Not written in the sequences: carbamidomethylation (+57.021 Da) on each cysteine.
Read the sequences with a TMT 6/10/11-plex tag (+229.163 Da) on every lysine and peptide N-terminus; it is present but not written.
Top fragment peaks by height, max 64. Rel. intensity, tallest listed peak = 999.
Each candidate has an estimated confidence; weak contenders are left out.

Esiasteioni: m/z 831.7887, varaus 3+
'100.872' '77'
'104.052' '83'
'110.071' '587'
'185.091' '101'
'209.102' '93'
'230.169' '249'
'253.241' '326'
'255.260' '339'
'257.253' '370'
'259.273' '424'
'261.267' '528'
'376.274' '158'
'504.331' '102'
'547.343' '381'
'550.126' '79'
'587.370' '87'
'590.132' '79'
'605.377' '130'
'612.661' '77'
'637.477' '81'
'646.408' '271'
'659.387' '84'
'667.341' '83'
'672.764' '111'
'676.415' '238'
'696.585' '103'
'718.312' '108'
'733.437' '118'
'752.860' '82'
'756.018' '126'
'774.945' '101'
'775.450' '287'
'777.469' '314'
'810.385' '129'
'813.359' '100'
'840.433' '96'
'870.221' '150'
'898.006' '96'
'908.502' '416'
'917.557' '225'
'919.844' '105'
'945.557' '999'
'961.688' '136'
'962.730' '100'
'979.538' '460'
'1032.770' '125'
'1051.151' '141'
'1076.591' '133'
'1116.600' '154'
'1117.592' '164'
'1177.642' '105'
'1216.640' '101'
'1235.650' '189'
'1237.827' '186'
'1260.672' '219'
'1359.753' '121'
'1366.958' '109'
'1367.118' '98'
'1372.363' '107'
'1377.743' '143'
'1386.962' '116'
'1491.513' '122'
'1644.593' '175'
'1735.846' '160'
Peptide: FGIVEGLMTTVHAMTATQK
Chance of being right: 99%
Competing matches: nothing close
Precursor error: -3.8 ppm
Peak labels: [(104.052, "Imm-M"), (110.071, "Imm-H"), (209.102, "int(HA)"), (230.169, "whole tag"), (376.274, "y1+"), (504.331, "y2+"), (547.343, "b3+"), (587.370, "y3-H2O+"), (605.377, "y3+"), (646.408, "b4+"), (659.387, "y4-NH3+"), (676.415, "y4+"), (775.450, "b5+"), (777.469, "y5+"), (908.502, "y6+"), (917.557, "a7+"), (945.557, "b7+"), (979.538, "y7+"), (1076.591, "b8+"), (1116.600, "y8+"), (1177.642, "b9+"), (1260.672, "b10-H2O+"), (1359.753, "b11-H2O+")]

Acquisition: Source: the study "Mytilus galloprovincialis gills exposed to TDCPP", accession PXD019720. The analysed material came from Mytilus galloprovincialis. Sample conditions: run type: fraction series; material: gills; mixed conditions: control, solvent control (acetone) and TDCPP 10 µg/L at 7 and 28 days; extract: high pH reversed-phase peptide fraction; fraction: fraction 8. Peptides were produced with trypsin as the protease. Spectra from LTQ Orbitrap Elite.